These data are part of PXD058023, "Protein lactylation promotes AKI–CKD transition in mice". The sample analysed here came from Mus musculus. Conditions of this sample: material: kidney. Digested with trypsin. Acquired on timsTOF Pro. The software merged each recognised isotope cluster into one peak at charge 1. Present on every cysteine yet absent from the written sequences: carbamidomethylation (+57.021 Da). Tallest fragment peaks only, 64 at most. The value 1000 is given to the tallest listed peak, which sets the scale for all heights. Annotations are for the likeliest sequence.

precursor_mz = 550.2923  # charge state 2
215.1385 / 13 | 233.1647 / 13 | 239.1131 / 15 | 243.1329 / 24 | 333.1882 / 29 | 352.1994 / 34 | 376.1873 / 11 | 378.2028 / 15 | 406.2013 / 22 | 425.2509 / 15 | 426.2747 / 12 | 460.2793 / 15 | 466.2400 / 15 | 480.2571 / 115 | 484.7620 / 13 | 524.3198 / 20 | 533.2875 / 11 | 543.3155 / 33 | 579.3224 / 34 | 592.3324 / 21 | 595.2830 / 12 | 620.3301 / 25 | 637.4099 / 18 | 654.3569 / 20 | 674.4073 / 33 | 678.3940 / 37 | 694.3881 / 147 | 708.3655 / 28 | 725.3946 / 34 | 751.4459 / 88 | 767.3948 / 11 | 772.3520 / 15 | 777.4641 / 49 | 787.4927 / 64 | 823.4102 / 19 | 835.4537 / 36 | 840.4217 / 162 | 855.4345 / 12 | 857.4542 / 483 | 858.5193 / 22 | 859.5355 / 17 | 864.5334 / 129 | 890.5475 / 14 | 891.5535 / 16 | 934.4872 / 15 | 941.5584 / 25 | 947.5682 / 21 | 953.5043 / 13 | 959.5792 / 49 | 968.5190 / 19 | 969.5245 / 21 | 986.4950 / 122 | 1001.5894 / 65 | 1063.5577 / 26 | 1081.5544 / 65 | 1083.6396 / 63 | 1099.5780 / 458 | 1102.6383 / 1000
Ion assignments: y3 (333.1882), y4 (480.2571), y5 (694.3881), y6 (857.4542), y7 (986.4950), b2 (243.1329), b3 (406.2013), b4 (620.3301), b5 (767.3948), y6-NH3 (840.4217), a2 (215.1385), a3 (378.2028), a4 (592.3324), parent (1099.5780)
Best match: LEYK[hydroxyisobutyryl]FGTR
Posterior probability: 90%
Elemental formula: C51H78N12O15
Mass error: -0.8 ppm
Share of listed intensity explained: 42%
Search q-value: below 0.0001